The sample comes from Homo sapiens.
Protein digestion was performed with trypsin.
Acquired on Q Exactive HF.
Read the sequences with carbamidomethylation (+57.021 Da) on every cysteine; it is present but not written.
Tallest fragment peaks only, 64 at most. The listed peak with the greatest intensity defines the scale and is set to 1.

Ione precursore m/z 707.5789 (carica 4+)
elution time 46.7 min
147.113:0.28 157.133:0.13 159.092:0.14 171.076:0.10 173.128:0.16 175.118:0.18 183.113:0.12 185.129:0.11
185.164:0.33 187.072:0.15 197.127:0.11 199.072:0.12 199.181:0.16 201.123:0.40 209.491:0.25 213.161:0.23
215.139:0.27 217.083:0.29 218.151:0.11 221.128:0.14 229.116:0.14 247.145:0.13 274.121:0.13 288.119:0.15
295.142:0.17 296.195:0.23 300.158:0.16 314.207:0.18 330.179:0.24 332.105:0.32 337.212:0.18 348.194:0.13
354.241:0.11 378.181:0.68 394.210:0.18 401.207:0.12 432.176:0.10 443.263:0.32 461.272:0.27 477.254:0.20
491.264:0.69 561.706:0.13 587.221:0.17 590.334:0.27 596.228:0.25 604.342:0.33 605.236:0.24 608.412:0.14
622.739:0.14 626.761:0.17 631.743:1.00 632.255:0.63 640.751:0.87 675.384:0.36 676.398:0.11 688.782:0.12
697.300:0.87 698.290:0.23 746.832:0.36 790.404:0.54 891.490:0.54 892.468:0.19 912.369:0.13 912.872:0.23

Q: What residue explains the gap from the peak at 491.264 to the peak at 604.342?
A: The gap is 113.078, which matches leucine or isoleucine (L/I), residue mass 113.084.

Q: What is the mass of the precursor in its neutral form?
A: 2826.286 Da, where the mass equals 4 times (m/z − 1.00728).

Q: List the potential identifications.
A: ENNHCHVACSALVTDDLTDAIICAK, probability 0.99

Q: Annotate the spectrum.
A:
y1 147.113
y2 218.151
y3 378.181
y4 491.264
y5 604.342
y6 675.384
y7 790.404
b9^2 561.706
b10^2 605.236
b11^2 640.751
b12^2 697.300
b13^2 746.832
b16^2 912.369
y2-NH3 201.123
b10-H2O^2 596.228
b11-H2O^2 631.743
b12-NH3^2 688.782
int(AL-CO) 157.133
int(AL) 185.129
int(LV-CO) 185.164
int(DA) 187.072
int(LT-H2O) 197.127
int(TD-H2O) 199.072
int(LV) 213.161
int(LT) 215.139
int(TD) 217.083
int(DL) 229.116
int(IC) 274.121
int(TDA) 288.119
int(LVT-H2O) 296.195
int(DAI) 300.158
int(LVT) 314.207
b16^2 13C 912.872

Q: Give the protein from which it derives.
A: Lysozyme-like protein 2 (LYZL2, Q7Z4W2), residues 90 to 114.

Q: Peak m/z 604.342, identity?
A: mz=604.342; ion=y5; description=the last 5 residues (IICAK), charge 1+